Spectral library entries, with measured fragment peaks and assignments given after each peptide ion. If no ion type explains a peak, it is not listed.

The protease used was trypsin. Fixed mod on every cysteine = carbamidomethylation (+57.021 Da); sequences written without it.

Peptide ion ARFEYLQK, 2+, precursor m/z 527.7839
275.168  2 [y_2]
375.211  2 [b_3]
487.227  2 [b_4-NH3]
504.251  18 [b_4]
551.313  3 [y_4]
639.320  9 [a_5]
667.315  39 [b_5]
752.405  25 [a_6]
780.399  40 [b_6]
827.432  3 [y_6]
880.467  6 [a_7]
908.462  14 [b_7]
966.504  1 [y_7-NH3]
1054.560  100 [precursor]
Reliability: 0.99